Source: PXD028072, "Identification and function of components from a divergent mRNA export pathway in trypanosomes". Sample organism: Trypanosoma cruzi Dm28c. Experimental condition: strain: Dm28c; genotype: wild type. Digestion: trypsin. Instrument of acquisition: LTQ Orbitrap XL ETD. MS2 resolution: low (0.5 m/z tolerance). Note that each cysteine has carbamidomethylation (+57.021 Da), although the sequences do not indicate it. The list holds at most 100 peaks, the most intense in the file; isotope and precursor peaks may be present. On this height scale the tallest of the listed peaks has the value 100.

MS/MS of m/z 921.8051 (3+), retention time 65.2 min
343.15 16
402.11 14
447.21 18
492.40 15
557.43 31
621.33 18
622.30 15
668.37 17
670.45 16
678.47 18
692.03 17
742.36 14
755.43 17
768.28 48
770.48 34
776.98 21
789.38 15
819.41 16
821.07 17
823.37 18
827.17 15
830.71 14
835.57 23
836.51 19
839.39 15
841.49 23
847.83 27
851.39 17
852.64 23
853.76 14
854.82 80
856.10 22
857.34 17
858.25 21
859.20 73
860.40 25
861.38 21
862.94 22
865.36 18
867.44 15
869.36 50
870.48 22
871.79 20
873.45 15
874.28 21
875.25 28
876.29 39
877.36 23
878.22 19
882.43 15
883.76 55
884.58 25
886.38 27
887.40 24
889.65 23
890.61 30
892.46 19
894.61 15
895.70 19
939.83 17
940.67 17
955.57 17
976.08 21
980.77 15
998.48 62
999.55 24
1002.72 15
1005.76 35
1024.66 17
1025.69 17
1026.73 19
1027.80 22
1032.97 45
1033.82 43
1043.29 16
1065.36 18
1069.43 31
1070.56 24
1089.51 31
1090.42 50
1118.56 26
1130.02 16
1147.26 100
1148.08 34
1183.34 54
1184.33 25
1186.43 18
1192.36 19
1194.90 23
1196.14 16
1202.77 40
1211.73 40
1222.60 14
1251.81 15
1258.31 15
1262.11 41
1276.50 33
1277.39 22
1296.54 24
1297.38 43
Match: GLATQDINALNLDKINAETFEVMSR
Confidence: 99%
Mods: none
Molecular formula: C118H195N33O41S
Theoretical neutral mass: 2762.3909 Da
Matched intensity: 33%
Bond coverage: 17 of 24
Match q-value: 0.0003
Measured neutral mass: 2762.393 Da
Order not shown by the fragments: G1-L2, L10-L12, A17-E18, E21-M23, S24-R25
Labelled peaks: 343.15 is b4; 621.33 is y5; 670.45 is b13++; 768.28 is y6; 770.48 is y13++; 847.83 is b16++; 851.39 is y7-H2O; 869.36 is y7; 870.48 is y7 13C; 883.76 is b17++ or y15++; 940.67 is y16++; 976.08 is y17++; 998.48 is y8 or b19++; 1032.97 is y18++; 1069.43 is y9; 1070.56 is y9 13C; 1089.51 is y19++; 1147.26 is y20++; 1183.34 is y10; 1184.33 is y10 13C; 1251.81 is b23++; 1262.11 is y22++; 1296.54 is y11; 1297.38 is y23++